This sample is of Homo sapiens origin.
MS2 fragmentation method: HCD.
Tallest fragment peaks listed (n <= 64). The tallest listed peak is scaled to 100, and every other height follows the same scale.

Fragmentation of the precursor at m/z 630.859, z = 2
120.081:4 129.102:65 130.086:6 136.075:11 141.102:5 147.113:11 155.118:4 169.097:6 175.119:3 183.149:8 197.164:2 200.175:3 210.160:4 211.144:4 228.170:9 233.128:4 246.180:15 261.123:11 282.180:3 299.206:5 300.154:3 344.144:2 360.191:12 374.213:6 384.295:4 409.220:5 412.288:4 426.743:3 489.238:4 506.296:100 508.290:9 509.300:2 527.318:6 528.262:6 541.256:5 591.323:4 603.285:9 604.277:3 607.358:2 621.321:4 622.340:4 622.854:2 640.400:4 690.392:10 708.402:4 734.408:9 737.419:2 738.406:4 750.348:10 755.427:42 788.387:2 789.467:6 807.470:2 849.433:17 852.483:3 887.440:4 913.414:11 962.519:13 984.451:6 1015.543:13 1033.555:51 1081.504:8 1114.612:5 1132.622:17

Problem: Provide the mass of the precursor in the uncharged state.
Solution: Taking the proton mass 1.00728 off the m/z and then multiplying by 2 gives 1259.703 Da.

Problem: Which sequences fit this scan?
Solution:
1. KVALDLDPYVK	0.99

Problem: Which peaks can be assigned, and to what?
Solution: {"y1-H2O": 129.102, "y1-NH3": 130.086, "Y immonium": 136.075, "y1": 147.113, "a2": 200.175, "b2-H2O": 210.160, "b2-NH3": 211.144, "b2": 228.170, "internal PY-CO": 233.128, "y2": 246.180, "internal PY": 261.123, "b3-NH3": 282.180, "b3": 299.206, "internal ALD": 300.154, "internal DLD": 344.144, "internal PYV": 360.191, "a4": 384.295, "b4": 412.288, "b8++": 426.743, "y4": 506.296, "b5": 527.318, "y5": 621.321, "b6": 640.400, "y6": 734.408, "b7-H2O": 737.419, "b7-NH3": 738.406, "b7": 755.427, "y7": 849.433, "b8": 852.483, "y8": 962.519, "b9": 1015.543, "y9": 1033.555, "b10": 1114.612, "y10": 1132.622}

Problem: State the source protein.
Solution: SNARE-associated protein Snapin (SNAPIN, O95295), residues 73 to 83.

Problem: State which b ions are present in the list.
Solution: b2, b3, b4, b5, b6, b7, b8, b9 and b10.